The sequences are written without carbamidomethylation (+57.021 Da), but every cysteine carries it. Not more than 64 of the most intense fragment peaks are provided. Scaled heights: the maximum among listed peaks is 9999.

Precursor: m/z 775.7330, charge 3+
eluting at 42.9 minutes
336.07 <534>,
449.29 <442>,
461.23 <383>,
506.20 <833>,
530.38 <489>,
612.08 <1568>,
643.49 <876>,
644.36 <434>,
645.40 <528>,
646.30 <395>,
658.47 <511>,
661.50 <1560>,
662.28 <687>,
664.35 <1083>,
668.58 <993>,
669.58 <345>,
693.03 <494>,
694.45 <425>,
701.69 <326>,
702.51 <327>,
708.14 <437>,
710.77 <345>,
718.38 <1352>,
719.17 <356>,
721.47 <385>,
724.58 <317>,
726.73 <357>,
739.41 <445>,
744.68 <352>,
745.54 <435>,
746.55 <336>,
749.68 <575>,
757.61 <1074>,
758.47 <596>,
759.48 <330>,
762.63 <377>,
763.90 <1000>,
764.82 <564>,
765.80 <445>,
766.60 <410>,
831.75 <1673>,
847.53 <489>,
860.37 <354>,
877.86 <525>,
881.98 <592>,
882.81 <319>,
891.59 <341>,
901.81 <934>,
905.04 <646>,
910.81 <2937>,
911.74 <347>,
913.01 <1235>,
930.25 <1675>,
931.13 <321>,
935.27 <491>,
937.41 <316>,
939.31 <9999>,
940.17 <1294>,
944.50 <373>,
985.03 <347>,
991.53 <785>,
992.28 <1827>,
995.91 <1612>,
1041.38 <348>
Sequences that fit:
1. GDYLGGTVQVIPHITNELKDR (fairly confident)
PTMs: none
Monoisotopic mass: 2324.2125 Da
Precursor error: -15.2 ppm
Explained intensity: 47%
Bonds covered: 7 of 20
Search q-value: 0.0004
Taxon: Bacillus subtilis
Order not fixed by the main ion series: G1-Y3, V8-V10, P12-R21
Peak identities: 612.08: y10 2+; 668.58: y11 2+; 831.75: y14 2+; 881.98: y15 2+; 910.81: y16 2+; 939.31: y17 2+; 995.91: y18 2+; 336.07: b3; 449.29: b4; 506.20: b5; 664.35: b7; 930.25: y17-H2O 2+; 718.38: y12 2+ or y19 3+

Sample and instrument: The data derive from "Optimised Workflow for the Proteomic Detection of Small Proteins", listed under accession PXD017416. In terms of species, the sample is from Bacillus subtilis subsp. subtilis str. 168. Recorded for this sample: strain: 168 trp+; material: cells (intracellular proteins); extract: Arg-C digest; method: LTQ Orbitrap Elite, CID. How were the ions fragmented? By CID. Fragment m/z values are accurate only to about 0.5.